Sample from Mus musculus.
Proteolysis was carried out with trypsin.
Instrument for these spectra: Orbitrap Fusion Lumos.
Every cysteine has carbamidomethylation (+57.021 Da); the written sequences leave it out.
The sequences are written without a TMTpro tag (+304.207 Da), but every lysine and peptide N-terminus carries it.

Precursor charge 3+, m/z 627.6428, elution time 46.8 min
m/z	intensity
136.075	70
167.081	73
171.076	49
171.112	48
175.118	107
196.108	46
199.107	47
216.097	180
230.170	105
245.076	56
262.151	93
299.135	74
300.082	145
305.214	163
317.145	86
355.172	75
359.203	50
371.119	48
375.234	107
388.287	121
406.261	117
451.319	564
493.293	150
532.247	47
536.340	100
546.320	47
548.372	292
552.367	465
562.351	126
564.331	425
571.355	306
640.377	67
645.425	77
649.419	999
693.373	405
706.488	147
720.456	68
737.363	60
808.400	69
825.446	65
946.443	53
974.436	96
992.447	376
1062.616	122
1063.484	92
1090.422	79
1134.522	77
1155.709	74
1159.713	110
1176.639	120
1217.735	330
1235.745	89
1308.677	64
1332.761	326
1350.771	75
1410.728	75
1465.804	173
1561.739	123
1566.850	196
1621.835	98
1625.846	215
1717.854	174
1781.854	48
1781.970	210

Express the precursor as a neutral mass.
1879.907 Da, the result of (m/z minus 1.00728) times 3.

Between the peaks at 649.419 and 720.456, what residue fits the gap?
The gap amounts to 71.037; the matching residue is alanine (A) at residue mass 71.037.

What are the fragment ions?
{"int(PT-CO)": 171.112, "int(PT)": 199.107, "int(ED)": 245.076, "tag ion": 305.214, "b1": 406.261, "y1": 451.319, "b2": 493.293, "a3": 536.340, "b3-H2O": 546.320, "y2": 552.367, "b3": 564.331, "y3": 649.419, "b4": 693.373, "y4": 720.456, "b5": 808.400, "b7-H3PO4": 992.447, "b8-H3PO4": 1063.484, "b7": 1090.422, "b9-H3PO4": 1134.522}

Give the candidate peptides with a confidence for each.
1) TSAEDS[+79.9663]DAAPTK | 99%